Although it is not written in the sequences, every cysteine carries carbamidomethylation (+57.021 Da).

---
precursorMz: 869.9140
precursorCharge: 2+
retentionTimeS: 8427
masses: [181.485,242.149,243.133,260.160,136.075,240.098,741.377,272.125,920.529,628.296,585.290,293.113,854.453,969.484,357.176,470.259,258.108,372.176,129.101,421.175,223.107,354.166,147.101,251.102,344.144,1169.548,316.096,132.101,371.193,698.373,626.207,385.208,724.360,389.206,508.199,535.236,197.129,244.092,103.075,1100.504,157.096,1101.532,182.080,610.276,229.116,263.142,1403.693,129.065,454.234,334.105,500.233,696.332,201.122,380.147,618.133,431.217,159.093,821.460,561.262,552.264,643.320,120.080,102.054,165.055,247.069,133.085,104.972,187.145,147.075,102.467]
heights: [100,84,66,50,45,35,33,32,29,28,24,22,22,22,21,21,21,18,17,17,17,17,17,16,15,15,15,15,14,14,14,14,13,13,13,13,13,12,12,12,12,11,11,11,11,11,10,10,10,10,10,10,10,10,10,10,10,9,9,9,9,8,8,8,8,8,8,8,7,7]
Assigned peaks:
y1 +L: 132.101
y2 +Q: 260.160
y3 +E: 389.206
y4 +Y: 552.264
b2 +GV: 157.096
b3 +D: 272.125
b4 +L: 385.208
b5 +D: 500.233
b6 +Q: 628.296
b7 +L: 741.377
b8 +L: 854.453
b9 +D: 969.484
y2-H2O: 242.149
y2-NH3: 243.133
y3-H2O: 371.193
y3-NH3: 372.176
y4-NH3: 535.236
b6-H2O: 610.276
b7-NH3: 724.360
b11-H2O: 1169.548
a2: 129.101
internal-DMS-H2O: 316.096
internal-DMS: 334.105
internal-DLD: 344.144
internal-LDQ: 357.176
internal-SYE: 380.147
internal-LDQL: 470.259
internal-SYEQ: 508.199
imm E: 102.054
imm Y: 136.075
Plausible peptides:
#1 GVDLDQLLDMSYEQL | 0.99
PTMs: none | Elemental formula: C75H119N17O28S | Calculated monoisotopic mass: 1737.8131 Da | Mass error: +0.2 ppm | Intensity explained: 52% | Cleavages seen: 12 of 14 | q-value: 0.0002 | Source protein: Small ribosomal subunit protein uS19 (RPS15, P62841) | Position in protein: 19-33 | Organism: Homo sapiens

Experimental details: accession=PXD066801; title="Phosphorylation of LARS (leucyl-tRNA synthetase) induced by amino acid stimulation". Sample: Homo sapiens. Recorded for this sample: strain: HEK293T; material: cells; genotype: overexpression of FLAG-tagged LARS; extract: anti-FLAG affinity purification, in-gel digest of LARS band. Digestion of the proteins employed trypsin. Data were collected on Orbitrap Eclipse.